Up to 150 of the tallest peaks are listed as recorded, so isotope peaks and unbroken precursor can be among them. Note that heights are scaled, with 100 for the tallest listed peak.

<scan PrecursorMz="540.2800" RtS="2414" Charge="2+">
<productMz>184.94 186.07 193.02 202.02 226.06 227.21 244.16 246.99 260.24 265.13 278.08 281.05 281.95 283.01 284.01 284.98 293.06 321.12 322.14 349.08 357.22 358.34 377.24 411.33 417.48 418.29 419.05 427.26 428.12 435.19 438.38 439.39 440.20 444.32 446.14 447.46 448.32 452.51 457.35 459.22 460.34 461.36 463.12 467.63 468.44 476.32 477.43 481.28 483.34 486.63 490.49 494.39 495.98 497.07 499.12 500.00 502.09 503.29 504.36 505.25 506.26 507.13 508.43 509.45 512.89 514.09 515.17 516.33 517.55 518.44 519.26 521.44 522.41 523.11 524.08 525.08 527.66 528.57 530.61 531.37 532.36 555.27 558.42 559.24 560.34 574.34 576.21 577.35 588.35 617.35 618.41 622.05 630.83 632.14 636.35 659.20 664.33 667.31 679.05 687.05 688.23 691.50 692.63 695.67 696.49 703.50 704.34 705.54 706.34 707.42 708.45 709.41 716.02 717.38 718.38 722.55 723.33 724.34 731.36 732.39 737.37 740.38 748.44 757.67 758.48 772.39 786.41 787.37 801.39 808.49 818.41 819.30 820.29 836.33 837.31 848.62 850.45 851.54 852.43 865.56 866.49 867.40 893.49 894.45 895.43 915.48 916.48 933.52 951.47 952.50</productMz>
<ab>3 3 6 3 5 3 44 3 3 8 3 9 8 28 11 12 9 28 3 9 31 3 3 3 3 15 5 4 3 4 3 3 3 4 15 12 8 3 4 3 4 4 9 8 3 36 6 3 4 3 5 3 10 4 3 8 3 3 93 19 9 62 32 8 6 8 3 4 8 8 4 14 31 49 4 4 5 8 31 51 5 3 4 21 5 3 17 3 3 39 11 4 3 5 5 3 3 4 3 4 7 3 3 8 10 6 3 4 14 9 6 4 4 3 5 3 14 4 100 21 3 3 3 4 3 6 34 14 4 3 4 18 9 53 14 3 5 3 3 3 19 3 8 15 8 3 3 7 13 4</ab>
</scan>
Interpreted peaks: y2 +PK (244.16) | y3 +L (357.22) | y4 +M(+15.99) (504.36) | y5 +I (617.35) | y6 +N (731.36) | y7 +Y (894.45) | y8 +G (951.47) | y8^2 (476.32) | b3 +AGG (186.07) | b4 +Y (349.08) | b5 +N (463.12) | b6 +I (576.21) | b7 +M(+15.99) (723.33) | b8 +L (836.33) | b5-NH3 (446.14) | b6-NH3 (559.24) | b7-NH3 (706.34) | b8-NH3 (819.30) | a4 (321.12) | precursor-H2O^2 (531.37) | y3 isotope (358.34) | y4 isotope (505.25) | b6-NH3 isotope (560.34) | b6 isotope (577.35) | y5 isotope (618.41) | b7 isotope (724.34) | y6 isotope (732.39) | b8-NH3 isotope (820.29) | b8 isotope (837.31) | y7 isotope (895.43) | y8 isotope (952.50)
Peptide matches:
- AGGYNIM(+15.99)LPK [firm, 99%]
Modified residues: oxidation on M7
Precursor error: -2.5 ppm
Intensity explained: 46%

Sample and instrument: Proteins were subjected to digestion with trypsin. Peptides were fragmented with CID and the spectra were recorded on LTQ Orbitrap Velos. The fragment scans are low resolution (about ±0.5 m/z).